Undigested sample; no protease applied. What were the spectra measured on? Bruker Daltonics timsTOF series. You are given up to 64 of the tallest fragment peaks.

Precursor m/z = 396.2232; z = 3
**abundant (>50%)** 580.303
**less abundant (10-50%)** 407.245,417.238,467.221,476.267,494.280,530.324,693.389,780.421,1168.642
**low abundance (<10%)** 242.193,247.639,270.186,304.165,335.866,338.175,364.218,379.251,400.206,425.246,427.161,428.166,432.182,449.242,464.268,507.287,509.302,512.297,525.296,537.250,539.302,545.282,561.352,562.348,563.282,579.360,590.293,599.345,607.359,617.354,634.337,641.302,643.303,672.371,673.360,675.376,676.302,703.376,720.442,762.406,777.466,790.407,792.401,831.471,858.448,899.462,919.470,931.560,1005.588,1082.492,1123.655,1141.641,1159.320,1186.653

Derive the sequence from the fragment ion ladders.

Precursor: m/z 396.2232; charge: 3+; neutral mass: 1185.648 Da.

y series, C-terminal residue first, counted from water plus a proton (19.018):
y2 338.175: +319.157 = a gap consistent with R + Y
y3 467.221: +129.046 = E
y4 580.303: +113.082 = L/I
y5 693.389: +113.086 = L/I
y6 780.421: +87.032 = S
Taking the last y ion from MH+ leaves 406.23 = an unread stretch

Start at 1.007 (a proton) and follow the b series from the N-terminus:
b2 270.186: +269.179 = a gap consistent with L/I + R
b3 407.245: +137.059 = H
b4 494.280: +87.035 = S
b5 607.359: +113.079 = L/I
b6 720.442: +113.083 = L/I
b8 1005.588: +285.146 = a gap consistent with E + R, or V + W
From the last b ion to the whole peptide (MH+ - H2O): 163.06 = Y

Joining the ladders at b 1005.588 and y 338.175: 156.10 = R

These singly charged ions give only part of the sequence: [gap 269.179]HSLLERY. Any L could be I.

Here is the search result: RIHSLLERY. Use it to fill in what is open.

269.179: RI, 269.185 by calculation
Whole peptide: calculated 1185.662 Da, measured 1185.648.

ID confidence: 0.99
Matched peaks: a2 (242.19); b4^2 (247.64); b2 (270.19); y2 (338.18); a3 (379.25); b3 (407.25); b7^2 (425.25); y3 (467.22); b4-H2O (476.27); b4 (494.28); y4-NH3 (563.28); a5 (579.36); y4 (580.30); b5 (607.36); y5-H2O (675.38); y5 (693.39); b6 (720.44); y6-H2O (762.41); y6 (780.42); b7-H2O (831.47); y7-H2O (899.46); b8 (1005.59); precursor (1186.65)